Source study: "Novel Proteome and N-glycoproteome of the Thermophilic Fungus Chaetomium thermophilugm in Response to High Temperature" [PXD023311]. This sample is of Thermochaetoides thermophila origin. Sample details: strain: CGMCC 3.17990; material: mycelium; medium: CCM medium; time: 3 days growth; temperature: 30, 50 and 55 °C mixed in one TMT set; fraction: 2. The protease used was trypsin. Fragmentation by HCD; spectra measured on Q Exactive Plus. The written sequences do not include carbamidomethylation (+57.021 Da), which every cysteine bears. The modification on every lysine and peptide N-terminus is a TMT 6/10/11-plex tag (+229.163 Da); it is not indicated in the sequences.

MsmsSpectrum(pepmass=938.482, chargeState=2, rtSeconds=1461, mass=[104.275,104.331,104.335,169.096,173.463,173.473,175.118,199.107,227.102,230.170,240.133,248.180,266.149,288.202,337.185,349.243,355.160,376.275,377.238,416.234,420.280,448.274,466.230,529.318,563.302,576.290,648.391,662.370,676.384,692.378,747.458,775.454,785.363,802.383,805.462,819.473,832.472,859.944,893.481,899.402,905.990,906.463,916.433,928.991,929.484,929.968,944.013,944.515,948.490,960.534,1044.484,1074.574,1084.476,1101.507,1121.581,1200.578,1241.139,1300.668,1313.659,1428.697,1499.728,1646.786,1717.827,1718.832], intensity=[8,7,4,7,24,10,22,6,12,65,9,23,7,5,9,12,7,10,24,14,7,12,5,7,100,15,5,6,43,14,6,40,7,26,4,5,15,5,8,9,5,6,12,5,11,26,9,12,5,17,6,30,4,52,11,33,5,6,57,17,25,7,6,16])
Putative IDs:
1. FADIVGQNPEQCIR: 0.99
Mods: only the fixed ones | Calculated mass: 1874.9512 Da | Intensity explained: 72% | Bond coverage: 11 of 13 | Protein match: Programmed cell death protein 2 C-terminal domain-containing protein (CTHT_0019110, G0S2Z8) | Position in protein: 283-296 | Precursor neutral mass: 1874.949 Da
Peak annotations:
* 175.118 = y1
* 199.107 = internal-PE-CO
* 227.102 = internal-PE
* 230.170 = intact tag
* 288.202 = y2
* 349.243 = a1
* 355.160 = internal-PEQ
* 377.238 = b1
* 420.280 = a2
* 448.274 = b2
* 563.302 = b3
* 576.290 = y4
* 648.391 = a4
* 676.384 = b4
* 747.458 = a5
* 775.454 = b5
* 785.363 = y6-NH3
* 802.383 = y6
* 832.472 = b6
* 899.402 = y7-NH3
* 916.433 = y7
* 929.968 = p-NH3++
* 960.534 = b7
* 1044.484 = y8
* 1074.574 = b8
* 1084.476 = y9-NH3
* 1101.507 = y9
* 1200.578 = y10
* 1300.668 = b10
* 1313.659 = y11
* 1428.697 = y12
* 1499.728 = y13